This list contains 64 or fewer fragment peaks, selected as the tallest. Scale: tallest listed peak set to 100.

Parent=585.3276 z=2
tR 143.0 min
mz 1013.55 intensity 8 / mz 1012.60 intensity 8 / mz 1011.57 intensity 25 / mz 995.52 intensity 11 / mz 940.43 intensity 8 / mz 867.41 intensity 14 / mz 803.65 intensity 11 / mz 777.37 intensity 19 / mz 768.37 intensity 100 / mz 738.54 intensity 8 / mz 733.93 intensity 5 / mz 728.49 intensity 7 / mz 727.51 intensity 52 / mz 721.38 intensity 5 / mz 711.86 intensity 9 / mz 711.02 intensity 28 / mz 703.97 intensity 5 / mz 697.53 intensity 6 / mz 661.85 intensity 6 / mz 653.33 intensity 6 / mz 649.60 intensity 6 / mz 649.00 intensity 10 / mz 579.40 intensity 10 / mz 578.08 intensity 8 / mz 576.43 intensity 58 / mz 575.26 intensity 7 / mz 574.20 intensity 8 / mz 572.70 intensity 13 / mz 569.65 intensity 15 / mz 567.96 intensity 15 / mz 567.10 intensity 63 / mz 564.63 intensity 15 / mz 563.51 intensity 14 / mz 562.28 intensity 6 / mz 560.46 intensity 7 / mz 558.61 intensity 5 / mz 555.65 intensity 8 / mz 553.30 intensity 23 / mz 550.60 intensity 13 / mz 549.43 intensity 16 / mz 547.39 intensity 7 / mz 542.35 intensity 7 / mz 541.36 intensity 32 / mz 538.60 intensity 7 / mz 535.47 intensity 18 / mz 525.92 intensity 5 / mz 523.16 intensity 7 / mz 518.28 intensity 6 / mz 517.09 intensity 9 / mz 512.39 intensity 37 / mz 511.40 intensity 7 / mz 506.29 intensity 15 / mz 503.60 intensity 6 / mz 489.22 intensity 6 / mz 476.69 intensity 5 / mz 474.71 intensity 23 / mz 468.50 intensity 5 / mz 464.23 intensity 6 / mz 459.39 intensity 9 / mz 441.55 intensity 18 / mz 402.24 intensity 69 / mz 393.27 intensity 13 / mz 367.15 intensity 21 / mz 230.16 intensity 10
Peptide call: [TMT6plex]-YLFDVQR
Reliability: very high
Modified residues: a TMT 6/10/11-plex tag on the N-terminus
Molecular formula: C52[13C]4H85N12[15N]O14
Monoisotopic mass: 1168.6443 Da
Share of listed intensity explained: 30%
Bonds covered: 6 of 6
Protein match: ATP synthase peripheral stalk subunit b, mitochondrial (Atp5pb, P19511)
Residues: 165-171
Neutral mass: 1168.641 Da
Order not shown by the fragments: none
Ions assigned:
* 393.27 = b1
* 402.24 = y3
* 506.29 = b2
* 576.43 = parent-H2O^2
* 653.33 = b3
* 768.37 = b4
* 777.37 = y6
* 867.41 = b5
* 995.52 = b6

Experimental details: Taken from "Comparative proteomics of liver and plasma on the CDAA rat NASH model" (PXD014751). Sample: Rattus norvegicus. Recorded for this sample: strain: Han Wistar (RjHan:WI); time: 12 weeks on diet; diet: CDAA and CSAA animals mixed in one TMT plex. For digestion, trypsin was used. Instrument = Orbitrap Fusion Lumos; fragmentation = CID. The fragment scans are low resolution (about ±0.5 m/z).